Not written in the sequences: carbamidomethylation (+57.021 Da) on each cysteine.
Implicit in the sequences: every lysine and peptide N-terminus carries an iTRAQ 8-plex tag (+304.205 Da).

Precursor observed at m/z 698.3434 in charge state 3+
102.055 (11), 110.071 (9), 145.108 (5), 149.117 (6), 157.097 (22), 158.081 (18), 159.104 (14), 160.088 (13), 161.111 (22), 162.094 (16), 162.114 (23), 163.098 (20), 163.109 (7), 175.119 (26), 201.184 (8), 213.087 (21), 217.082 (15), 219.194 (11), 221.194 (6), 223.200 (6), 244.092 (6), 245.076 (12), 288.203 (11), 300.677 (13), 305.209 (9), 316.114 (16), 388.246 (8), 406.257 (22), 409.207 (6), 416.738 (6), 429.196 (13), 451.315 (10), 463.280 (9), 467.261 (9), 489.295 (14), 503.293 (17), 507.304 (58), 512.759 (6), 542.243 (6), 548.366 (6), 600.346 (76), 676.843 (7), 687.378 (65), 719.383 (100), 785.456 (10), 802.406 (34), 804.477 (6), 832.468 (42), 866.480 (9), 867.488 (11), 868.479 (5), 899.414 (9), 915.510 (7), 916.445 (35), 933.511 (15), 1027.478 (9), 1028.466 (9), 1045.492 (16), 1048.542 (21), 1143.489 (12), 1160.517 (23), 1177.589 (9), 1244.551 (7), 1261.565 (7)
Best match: TTPDLTDENDSPSQIR (very high)
Modified residues: only the fixed ones | Theoretical neutral mass: 2092.0227 Da | Error: -6.8 ppm | Intensity explained: 67% | Cleavages seen: 13 of 15 | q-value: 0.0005 | Protein match: Guanine nucleotide-binding protein subunit beta-like protein (PTTT1_LOCUS21096, A0A8J9X6C7) | Residues: 149-164 | Taxon: Phaeodactylum tricornutum | Measured neutral mass: 2092.008 Da | Stretches of unproven order: P3-D4, S13-Q14
Marked peaks:
102.055	imm E
175.119	y1+
213.087	int. PD
217.082	int. TD
244.092	int. EN
245.076	int. DE
288.203	y2+
300.677	y5++
406.257	b1+
489.295	b2-H2O+
503.293	y4+
507.304	b2+
542.243	int. PDLTD
600.346	y5+
687.378	y6+
719.383	b4+
802.406	y7+
804.477	a5+
832.468	b5+
899.414	y8-NH3+
915.510	b6-H2O+
916.445	y8+
933.511	b6+
1027.478	y9-H2O+
1028.466	y9-NH3+
1045.492	y9+
1048.542	b7+
1143.489	y10-NH3+
1160.517	y10+
1177.589	b8+
1261.565	y11+

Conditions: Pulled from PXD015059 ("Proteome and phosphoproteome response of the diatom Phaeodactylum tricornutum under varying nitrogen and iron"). Material from Phaeodactylum tricornutum was analysed. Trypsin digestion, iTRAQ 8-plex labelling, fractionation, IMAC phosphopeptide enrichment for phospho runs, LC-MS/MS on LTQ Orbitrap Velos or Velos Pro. Sample conditions: material: cells. Protease: trypsin. The experiment used LTQ Orbitrap Velos as its mass spectrometer.